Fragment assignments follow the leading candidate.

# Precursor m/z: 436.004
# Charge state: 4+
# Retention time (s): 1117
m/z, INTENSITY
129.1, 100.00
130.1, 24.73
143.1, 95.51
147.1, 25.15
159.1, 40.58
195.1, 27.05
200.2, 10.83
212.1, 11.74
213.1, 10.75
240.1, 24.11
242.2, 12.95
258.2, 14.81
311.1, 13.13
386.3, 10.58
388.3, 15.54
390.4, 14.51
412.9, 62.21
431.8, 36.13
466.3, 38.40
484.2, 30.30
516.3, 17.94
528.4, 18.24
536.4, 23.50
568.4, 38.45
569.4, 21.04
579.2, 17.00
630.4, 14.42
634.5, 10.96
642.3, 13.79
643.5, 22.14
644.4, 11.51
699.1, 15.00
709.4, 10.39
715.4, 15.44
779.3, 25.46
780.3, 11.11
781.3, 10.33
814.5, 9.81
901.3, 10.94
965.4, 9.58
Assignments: y_1-H2O or b_2^2 at 129.1; y_1 at 147.1; b_2-NH3 at 240.1; y_2-NH3 at 258.2; b_3-NH3 at 311.1; y_10^3 at 386.3; y_3 at 388.3; parent-H2O^4 at 431.8; y_4 at 516.3; y_9^2 at 528.4; y_10^2 at 579.2; y_11-H2O^2 at 634.5; y_11^2 at 643.5; y_7 at 814.5
Peptide: QQAQETLKNALKLQK 99%
PTMs: none
Elemental formula: C75H133N23O24
Explained intensity: 35%
Backbone bonds with an ion: 7 of 14
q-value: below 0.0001
Neutral mass: 1739.987 Da

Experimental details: Species: Mus musculus. Experimental condition: strain: TX1072 female embryonic stem cell line or derived clone; material: embryonic stem cell nuclear extract; extract: anti-FLAG immunoprecipitation, on-bead digest. Digestion enzyme: trypsin. Fragment spectra were generated by HCD and measured on Orbitrap Fusion. The fragment scans are low resolution (about ±0.5 m/z).